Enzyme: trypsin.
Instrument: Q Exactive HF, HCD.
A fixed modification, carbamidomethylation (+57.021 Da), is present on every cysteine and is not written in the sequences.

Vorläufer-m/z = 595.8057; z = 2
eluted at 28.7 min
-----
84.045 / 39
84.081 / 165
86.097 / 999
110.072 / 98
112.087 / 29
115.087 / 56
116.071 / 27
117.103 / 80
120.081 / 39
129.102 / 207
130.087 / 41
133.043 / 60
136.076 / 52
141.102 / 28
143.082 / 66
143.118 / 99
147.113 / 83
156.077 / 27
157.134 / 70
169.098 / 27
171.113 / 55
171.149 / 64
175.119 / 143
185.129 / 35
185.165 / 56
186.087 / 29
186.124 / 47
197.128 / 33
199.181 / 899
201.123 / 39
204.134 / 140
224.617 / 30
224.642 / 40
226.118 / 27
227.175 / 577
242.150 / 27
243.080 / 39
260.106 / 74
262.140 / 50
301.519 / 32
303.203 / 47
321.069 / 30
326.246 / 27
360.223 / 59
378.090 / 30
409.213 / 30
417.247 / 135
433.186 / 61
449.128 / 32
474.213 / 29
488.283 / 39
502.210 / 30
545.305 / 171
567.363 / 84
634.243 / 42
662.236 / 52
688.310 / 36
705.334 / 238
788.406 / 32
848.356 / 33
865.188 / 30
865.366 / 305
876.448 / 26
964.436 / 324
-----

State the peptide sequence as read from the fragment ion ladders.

The neutral mass calculated from the precursor m/z 595.8057 and charge 2+ is 1189.597 Da.

y ladder (C-terminus first), start = water + proton (19.018):
y1 147.113: +128.095 = K
y2 204.134: +57.021 = G
y3 303.203: +99.069 = V
y4 360.223: +57.020 = G
y5 417.247: +57.024 = G
y6 488.283: +71.036 = A
y7 545.305: +57.022 = G
y8 705.334: +160.029 = C(+57.02)
y9 865.366: +160.032 = C(+57.02)
y10 964.436: +99.070 = V
The gap from the last y ion to the whole peptide (MH+) is 226.17, which corresponds to maybe L/I + L/I

For the b series, read from the N-terminus and start from a proton (1.007):
b2 227.175: +226.168 = maybe L/I + L/I
b3 326.246: +99.071 = V

Sequence with mass gaps: <gap 226.168>VCCGAGGVGK.

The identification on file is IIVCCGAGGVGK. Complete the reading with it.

226.168: II, 226.168 by calculation
Total: 1189.595 Da calculated, 1189.597 Da from the precursor.

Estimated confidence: confident, 99%
Explained peaks:
  84.08 immonium K-NH3
  86.10 immonium L/I
  129.10 y1-H2O
  130.09 y1-NH3
  133.04 immonium C(cam)
  147.11 y1
  186.09 int(GAG)
  186.12 y2-H2O
  199.18 a2
  204.13 y2
  227.18 b2
  260.11 int(VC)
  303.20 y3
  321.07 int(CC)
  326.25 b3
  360.22 y4
  378.09 int(CCG)
  417.25 y5
  433.19 y9++
  449.13 int(CCGA)
  474.21 y10-NH3++
  488.28 y6
  545.31 y7
  688.31 y8-NH3
  705.33 y8
  865.37 y9
  964.44 y10